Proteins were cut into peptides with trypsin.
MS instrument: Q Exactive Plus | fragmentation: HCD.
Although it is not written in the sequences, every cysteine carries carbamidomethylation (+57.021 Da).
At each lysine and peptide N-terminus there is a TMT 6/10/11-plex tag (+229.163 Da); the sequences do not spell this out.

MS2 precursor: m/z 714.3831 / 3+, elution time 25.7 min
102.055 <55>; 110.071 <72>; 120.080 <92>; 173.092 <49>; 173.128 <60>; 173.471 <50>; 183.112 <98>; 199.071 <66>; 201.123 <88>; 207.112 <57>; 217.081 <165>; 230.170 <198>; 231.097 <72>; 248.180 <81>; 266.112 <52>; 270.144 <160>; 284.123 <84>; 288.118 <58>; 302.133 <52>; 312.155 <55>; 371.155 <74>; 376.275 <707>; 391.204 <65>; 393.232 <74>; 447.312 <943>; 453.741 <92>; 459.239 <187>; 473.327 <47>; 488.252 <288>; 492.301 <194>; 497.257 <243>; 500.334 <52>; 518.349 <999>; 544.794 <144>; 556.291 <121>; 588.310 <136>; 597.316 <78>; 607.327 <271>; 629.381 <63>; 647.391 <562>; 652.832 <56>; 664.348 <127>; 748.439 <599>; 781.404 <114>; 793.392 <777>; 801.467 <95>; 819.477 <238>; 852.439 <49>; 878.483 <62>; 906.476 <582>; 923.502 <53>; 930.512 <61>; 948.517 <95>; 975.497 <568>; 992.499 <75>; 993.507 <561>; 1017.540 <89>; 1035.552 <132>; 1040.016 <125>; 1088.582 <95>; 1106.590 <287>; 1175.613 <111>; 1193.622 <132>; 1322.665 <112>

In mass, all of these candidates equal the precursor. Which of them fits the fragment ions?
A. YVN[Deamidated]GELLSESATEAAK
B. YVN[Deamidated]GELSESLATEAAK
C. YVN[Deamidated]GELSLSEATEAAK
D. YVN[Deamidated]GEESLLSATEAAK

C, i.e. YVN[Deamidated]GELSLSEATEAAK.

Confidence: firm, 99%
Peak labels:
| m/z | ion |
|---|---|
| 376.28 | y1 |
| 447.31 | y2 |
| 518.35 | y3 |
| 647.39 | y4 |
| 748.44 | y5 |
| 819.48 | y6 |
| 948.52 | y7 |
| 1035.55 | y8 |
| 393.23 | b1 |
| 492.30 | b2 |
| 607.33 | b3 |
| 664.35 | b4 |
| 793.39 | b5 |
| 906.48 | b6 |
| 993.51 | b7 |
| 1106.59 | b8 |
| 1193.62 | b9 |
| 1322.67 | b10 |
| 629.38 | y4-H2O |
| 801.47 | y6-H2O |
| 930.51 | y7-H2O |
| 1017.54 | y8-H2O |
| 975.50 | b7-H2O |
| 1088.58 | b8-H2O |
| 1175.61 | b9-H2O |
| 878.48 | a6 |
| 173.09 | int. AT |
| 173.13 | int. LS-CO |
| 183.11 | int. LS-H2O |
| 199.07 | int. SE-H2O |
| 201.12 | int. LS |
| 217.08 | int. SE |
| 231.10 | int. TE |
| 284.12 | int. EAT-H2O |
| 288.12 | int. SEA |
| 302.13 | int. EAT |
| 102.06 | Imm-E |
| 230.17 | tag ion |